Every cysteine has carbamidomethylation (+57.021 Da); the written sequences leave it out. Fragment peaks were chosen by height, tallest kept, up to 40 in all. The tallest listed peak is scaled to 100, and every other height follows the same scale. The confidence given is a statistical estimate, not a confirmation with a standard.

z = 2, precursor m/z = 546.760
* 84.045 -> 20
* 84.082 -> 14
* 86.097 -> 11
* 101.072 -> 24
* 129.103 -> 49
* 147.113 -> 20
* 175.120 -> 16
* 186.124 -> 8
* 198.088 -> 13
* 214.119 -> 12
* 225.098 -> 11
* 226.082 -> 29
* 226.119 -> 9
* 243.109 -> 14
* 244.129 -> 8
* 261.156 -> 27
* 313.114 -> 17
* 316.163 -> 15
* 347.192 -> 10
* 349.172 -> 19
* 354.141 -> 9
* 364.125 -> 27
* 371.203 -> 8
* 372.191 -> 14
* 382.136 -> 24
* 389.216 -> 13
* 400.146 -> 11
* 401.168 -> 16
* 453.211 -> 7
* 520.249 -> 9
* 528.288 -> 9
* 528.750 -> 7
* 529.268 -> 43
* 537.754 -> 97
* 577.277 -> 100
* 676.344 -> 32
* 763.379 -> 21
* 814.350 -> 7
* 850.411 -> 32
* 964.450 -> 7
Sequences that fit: {"QNSSVGMQNK": "99%"}
Elemental formula: C42H73N15O17S | Calculated monoisotopic mass: 1091.5030 Da | Bonds covered: 9 of 9 | Protein match: m7GpppN-mRNA hydrolase (DCP2, P53550) | Neutral mass: 1091.505 Da
Annotated peaks: 147.113 = y1, 261.156 = y2, 389.216 = y3, 520.249 = y4, 577.277 = y5, 676.344 = y6, 763.379 = y7, 850.411 = y8, 964.450 = y9, 243.109 = b2, 129.103 = y1-H2O, 244.129 = y2-NH3, 371.203 = y3-H2O, 372.191 = y3-NH3, 225.098 = b2-H2O, 226.082 = b2-NH3, 313.114 = b3-NH3, 400.146 = b4-NH3, 814.350 = b8-H2O, 101.072 = a1, 537.754 = p-H2O 2+, 84.045 = Q-NH3 immonium, 84.082 = K-NH3 immonium

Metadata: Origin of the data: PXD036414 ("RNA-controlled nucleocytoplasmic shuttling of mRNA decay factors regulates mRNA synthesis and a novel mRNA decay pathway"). The sample derives from Saccharomyces cerevisiae. The study asks how nucleocytoplasmic shuttling of the yeast mRNA decay factor Xrn1, imported by the karyopherin Kap120 through two nuclear localization sequences, controls mRNA synthesis and decay. Proteomics runs profile the interactome of FLAG-tagged Xrn1 purified from yeast. The digesting enzyme was trypsin. Note that the data were acquired on Q Exactive with HCD fragmentation.